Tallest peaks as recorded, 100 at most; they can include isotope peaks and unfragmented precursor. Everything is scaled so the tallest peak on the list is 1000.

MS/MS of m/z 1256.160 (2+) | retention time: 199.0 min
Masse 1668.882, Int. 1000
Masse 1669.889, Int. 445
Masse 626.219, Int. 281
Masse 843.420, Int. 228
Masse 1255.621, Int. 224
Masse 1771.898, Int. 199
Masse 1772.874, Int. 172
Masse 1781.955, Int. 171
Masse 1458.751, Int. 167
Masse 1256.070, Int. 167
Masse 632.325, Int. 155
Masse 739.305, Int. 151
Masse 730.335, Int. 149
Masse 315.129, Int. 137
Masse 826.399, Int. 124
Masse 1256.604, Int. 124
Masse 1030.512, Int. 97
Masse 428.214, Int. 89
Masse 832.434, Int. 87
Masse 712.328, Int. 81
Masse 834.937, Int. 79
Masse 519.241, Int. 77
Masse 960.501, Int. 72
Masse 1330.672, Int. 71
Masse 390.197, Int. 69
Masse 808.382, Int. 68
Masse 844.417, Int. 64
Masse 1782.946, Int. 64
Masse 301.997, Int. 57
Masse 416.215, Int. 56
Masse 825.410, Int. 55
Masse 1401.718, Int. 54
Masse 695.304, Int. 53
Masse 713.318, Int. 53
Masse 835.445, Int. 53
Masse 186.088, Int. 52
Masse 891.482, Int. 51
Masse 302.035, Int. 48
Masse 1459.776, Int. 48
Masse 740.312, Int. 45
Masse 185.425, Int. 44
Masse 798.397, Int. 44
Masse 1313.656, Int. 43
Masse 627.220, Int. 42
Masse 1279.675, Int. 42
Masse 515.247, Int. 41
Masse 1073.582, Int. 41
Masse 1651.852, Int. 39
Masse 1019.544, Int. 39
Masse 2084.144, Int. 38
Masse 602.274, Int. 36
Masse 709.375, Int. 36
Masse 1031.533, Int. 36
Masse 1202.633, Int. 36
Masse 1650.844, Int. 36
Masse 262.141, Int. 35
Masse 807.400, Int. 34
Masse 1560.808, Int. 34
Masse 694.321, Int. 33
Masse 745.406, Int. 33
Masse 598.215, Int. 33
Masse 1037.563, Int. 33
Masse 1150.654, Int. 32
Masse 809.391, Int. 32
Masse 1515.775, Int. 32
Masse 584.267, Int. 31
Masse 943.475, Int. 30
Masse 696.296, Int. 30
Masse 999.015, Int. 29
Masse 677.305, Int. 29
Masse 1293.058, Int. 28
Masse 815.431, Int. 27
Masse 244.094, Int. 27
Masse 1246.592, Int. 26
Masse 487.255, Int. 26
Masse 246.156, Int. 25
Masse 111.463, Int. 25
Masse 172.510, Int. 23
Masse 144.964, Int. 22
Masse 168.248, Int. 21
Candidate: ANELSSQLPLGAQELQSILEQDK
Estimated probability: 0.90
Competing matches: none found
Modified residues: none | Intensity explained: 62% | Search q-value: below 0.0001 | Organism: Homo sapiens | Order not fixed by the main ion series: A1-N2, P9-L10, D22-K23
Marked peaks: y15 = 1668.88 | y15+i = 1669.89 | b8 = 843.42 | y16 = 1781.96 | y13 = 1458.75 | y5 = 632.33 | b7 = 730.34 | b3 = 315.13 | b8-NH3 = 826.40 | b4 = 428.21 | y7 = 832.43 | b7-H2O = 712.33 | y15^2 = 834.94 | y4 = 519.24 | y8 = 960.50 | y11 = 1330.67 | y3 = 390.20 | b8+i = 844.42 | y16+i = 1782.95 | int. LSSQ = 416.22 | b8-H2O = 825.41 | y12 = 1401.72 | b7-NH3 = 713.32 | y15^2+i = 835.45 | b2 = 186.09 | y16^2 = 891.48 | y11-NH3 = 1313.66 | b5 = 515.25 | y9 = 1073.58 | y15-NH3 = 1651.85 | b6 = 602.27 | y10 = 1202.63 | y15-H2O = 1650.84 | y2 = 262.14 | y6 = 745.41 | b6-H2O = 584.27 | y8-NH3 = 943.48 | y18^2 = 999.02 | int. NE = 244.09

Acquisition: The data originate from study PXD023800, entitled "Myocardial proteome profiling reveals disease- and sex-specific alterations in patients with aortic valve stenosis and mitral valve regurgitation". This one is from Homo sapiens. The sample: run type: pooled QC; method: Q Exactive HF-X, label-free data-dependent acquisition, unfractionated. Peptides were produced with trypsin as the protease. The technique used to fragment the peptides was HCD.